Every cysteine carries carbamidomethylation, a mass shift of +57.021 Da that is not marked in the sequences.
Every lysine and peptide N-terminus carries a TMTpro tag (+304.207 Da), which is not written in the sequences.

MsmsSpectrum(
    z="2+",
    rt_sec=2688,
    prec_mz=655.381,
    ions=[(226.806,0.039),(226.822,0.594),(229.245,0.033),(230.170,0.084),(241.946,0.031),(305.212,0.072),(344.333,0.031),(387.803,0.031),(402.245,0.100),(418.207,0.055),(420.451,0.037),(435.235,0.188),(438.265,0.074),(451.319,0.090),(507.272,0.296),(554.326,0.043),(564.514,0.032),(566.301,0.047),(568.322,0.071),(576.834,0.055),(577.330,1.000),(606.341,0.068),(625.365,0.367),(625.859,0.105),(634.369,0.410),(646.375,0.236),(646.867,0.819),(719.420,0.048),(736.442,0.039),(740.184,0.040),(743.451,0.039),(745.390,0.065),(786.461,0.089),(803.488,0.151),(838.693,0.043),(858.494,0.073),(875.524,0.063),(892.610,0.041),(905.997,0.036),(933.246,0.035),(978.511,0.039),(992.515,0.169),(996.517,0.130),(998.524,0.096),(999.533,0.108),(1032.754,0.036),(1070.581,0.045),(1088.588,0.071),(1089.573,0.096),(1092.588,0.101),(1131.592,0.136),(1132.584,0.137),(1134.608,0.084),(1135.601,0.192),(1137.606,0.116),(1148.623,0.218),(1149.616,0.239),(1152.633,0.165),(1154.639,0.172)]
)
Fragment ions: 435.24 y3 +PYR, 803.49 y6 +VLR, 402.25 y6(2+), 507.27 b2 +SD, 606.34 b3 +V, 719.42 b4 +L, 875.52 b5 +R, 438.27 b5(2+), 568.32 b7(2+) +PY, 418.21 y3-NH3, 786.46 y6-NH3, 858.49 b5-NH3, 646.38 parent-H2O(2+), 646.87 parent-NH3(2+), 305.21 whole tag
Assignment: SDVLRPYR, 0.90
Mods: only the fixed ones; Molecular formula: C52[13C]7H97N15[15N]2O16; Calculated monoisotopic mass: 1308.7475 Da; Intensity explained: 30%; Bonds covered: 5 of 7; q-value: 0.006; Measured neutral mass: 1308.747 Da; Residues the ladder does not order: S1-D2, P6-Y7

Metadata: Enzyme used for proteolysis: trypsin. Acquired on Orbitrap Fusion Lumos.